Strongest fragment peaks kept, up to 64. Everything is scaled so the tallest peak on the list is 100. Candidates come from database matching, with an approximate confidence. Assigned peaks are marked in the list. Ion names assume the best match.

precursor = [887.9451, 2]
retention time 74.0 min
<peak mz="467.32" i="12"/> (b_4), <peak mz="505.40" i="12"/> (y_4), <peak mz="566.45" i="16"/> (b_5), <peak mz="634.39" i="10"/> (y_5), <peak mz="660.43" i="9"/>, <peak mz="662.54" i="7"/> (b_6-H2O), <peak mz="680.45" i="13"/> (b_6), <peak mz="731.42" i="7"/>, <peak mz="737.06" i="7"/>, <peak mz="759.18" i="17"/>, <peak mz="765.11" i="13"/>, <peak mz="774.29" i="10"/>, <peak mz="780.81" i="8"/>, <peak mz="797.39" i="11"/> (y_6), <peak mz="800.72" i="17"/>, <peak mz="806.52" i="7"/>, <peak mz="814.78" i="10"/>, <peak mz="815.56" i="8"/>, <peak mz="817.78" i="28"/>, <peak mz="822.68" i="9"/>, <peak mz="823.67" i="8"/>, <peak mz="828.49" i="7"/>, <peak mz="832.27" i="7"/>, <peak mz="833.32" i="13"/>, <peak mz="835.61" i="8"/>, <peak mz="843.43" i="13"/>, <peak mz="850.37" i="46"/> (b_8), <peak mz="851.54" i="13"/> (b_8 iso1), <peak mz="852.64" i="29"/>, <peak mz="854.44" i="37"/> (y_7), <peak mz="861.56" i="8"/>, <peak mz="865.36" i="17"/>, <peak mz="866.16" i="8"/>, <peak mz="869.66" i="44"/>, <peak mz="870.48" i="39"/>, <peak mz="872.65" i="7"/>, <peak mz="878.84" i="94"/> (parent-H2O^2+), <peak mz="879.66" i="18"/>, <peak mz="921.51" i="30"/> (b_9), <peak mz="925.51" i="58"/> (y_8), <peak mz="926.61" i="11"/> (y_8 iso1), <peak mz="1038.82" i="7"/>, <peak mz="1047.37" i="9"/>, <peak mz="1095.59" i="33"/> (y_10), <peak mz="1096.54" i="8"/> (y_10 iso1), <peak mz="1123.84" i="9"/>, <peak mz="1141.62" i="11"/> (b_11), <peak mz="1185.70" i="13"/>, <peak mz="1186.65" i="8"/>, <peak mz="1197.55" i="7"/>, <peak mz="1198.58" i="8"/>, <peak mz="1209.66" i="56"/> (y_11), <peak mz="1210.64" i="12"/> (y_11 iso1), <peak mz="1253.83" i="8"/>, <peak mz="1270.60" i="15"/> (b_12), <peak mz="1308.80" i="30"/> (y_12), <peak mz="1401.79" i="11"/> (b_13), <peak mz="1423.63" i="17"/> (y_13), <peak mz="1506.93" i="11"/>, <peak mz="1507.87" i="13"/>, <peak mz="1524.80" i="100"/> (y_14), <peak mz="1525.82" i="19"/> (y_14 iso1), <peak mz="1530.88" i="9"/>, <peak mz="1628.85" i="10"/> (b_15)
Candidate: HLTDVNGIAGYEMQVK 0.99
Mods: none
Elemental formula: C77H123N21O25S
Mass error: +2.1 ppm
Backbone bonds with an ion: 12 of 15
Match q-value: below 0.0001
Protein match: Glutamyl-aminopeptidase (NWMN_2354, A0A0H3KEZ7)
Position in protein: 10-25
Precursor neutral mass: 1773.876 Da
Stretches of unproven order: H1-L2, G7-I8, Q14-V15

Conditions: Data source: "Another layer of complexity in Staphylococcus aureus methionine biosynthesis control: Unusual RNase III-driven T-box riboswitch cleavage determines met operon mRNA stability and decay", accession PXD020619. The analysed material came from Staphylococcus aureus subsp. aureus str. Newman. The sample: strain: Newman; material: cells; medium: chemically defined medium without methionine; treatment: methionine addition after methionine deprivation; dose: 10 mM methionine; time: 240 min after methionine addition; method: Orbitrap Elite, label-free. The peptides come from proteins digested with trypsin. The fragments were produced by CID. MS2 resolution: low (0.5 m/z tolerance).